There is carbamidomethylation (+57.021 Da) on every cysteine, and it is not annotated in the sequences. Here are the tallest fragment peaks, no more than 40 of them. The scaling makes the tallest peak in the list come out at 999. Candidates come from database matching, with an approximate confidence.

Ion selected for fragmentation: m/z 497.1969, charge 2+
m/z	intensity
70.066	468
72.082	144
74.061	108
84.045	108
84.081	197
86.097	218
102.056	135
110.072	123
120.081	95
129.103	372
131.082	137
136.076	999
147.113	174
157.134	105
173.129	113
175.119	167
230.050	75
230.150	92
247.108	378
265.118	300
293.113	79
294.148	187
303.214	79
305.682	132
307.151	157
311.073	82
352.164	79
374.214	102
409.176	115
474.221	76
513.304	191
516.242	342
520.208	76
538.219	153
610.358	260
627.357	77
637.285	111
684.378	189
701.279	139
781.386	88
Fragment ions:
* 147.113 = y1
* 294.148 = y2
* 409.176 = y3
* 538.219 = y4
* 701.279 = y5
* 293.113 = b2
* 129.103 = y1-H2O
* 230.150 = y2-CH4SO
* 474.221 = y4-CH4SO
* 520.208 = y4-H2O
* 637.285 = y5-CH4SO
* 102.056 = a1
* 265.118 = a2
* 84.045 = imm E-H2O
* 84.081 = imm K-NH3
* 136.076 = imm Y
Suggested sequence: EYYEDM(ox)K
Confidence: firm, 99%
Also possible: none close
Elemental formula: C43H60N8O17S | Calculated monoisotopic mass: 992.3797 Da | Mass error: -0.5 ppm | Explained intensity: 46% | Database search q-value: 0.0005 | Protein match: Ribosomal protein L35, isoform CRA_b (Esi_0026_0025, D8LJI2) | Residues: 71-77 | Protein's organism: Ectocarpus siliculosus | Residues the ladder does not order: E1-Y2
Probable second peptide in the scan: KDSGGAPPATPPPATK, 3+, precursor 497.93. Ions: y5 513.304, b6 516.242, y6 610.358, b9 781.386

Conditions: Source organism: Ectocarpus siliculosus. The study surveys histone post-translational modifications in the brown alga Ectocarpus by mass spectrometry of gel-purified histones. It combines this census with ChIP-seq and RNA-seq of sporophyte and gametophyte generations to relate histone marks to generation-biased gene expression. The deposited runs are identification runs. The sample: strain: Ec32; material: histones from isolated nuclei; extract: acid-extracted histones, SDS-PAGE gel band, protease digest. The peptides come from proteins digested with trypsin. The instrument was Q Exactive HF-X, and the fragmentation method was HCD.